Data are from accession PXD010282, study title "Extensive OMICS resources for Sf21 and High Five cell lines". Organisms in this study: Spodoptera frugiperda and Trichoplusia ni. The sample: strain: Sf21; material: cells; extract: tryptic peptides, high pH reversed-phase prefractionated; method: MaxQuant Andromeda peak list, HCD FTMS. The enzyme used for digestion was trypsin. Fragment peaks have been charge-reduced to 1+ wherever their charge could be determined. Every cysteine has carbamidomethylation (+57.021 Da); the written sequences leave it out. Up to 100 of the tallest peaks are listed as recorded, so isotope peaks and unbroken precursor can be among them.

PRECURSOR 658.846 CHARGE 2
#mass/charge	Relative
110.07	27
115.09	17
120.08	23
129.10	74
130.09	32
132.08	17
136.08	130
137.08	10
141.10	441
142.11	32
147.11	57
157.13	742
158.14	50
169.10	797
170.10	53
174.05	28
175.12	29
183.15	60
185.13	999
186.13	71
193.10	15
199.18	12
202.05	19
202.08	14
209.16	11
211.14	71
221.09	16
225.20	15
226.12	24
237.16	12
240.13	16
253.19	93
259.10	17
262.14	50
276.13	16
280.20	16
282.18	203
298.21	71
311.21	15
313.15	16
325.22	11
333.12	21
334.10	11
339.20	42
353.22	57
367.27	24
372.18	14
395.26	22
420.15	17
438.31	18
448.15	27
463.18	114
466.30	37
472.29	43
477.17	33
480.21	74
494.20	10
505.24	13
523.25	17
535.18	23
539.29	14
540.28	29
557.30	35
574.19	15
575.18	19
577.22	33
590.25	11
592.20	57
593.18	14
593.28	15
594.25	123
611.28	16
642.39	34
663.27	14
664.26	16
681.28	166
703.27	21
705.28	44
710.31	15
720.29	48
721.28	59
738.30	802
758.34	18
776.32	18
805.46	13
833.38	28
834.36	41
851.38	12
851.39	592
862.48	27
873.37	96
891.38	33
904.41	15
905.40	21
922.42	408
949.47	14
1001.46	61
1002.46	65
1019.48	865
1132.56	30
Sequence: ALLPAIGSNW(diox)DK 90%
Chemical formula: C59H93N15O19; Matched intensity: 86%; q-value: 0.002
Fragment assignments: b2 at 185.13; y9 at 1019.48; y6 at 738.30; internal-PA at 169.10; a2 at 157.13; y7 at 851.39; internal-PA-CO at 141.10; y8 at 922.42; internal-LPA at 282.18; y5 at 681.28; y4 at 594.25; y3-NH3 at 463.18; y3 at 480.21; y1-H2O at 129.10; b2 isotope at 186.13; internal-LP at 211.14; b3 at 298.21; y9-NH3 at 1002.46; y9-H2O at 1001.46; internal-LP-CO at 183.15; y6-NH3 at 721.28; y1 at 147.11; internal-PA isotope at 170.10; a2 isotope at 158.14; y2 at 262.14; y6-H2O at 720.29; internal-PAIG at 339.20; y7-NH3 at 834.36; b5 at 466.30; internal-GSNW(diox) at 477.17; y4-NH3 at 577.22; internal-PA-CO isotope at 142.11; y1-NH3 at 130.09; y10 at 1132.56; internal-PAIGSN at 540.28; y7-H2O at 833.38; internal-NW(diox)D at 448.15; a4 at 367.27; internal-SNW(diox)D at 535.18; b4 at 395.26; internal-NW(diox) at 333.12; y8-NH3 at 905.40; a5 at 438.31; internal-GSN at 259.10; internal-SNW(diox) at 420.15; b3-H2O at 280.20; y5-NH3 at 664.26; y8-H2O at 904.41; internal-SN at 202.08; internal-IGSN at 372.18; y5-H2O at 663.27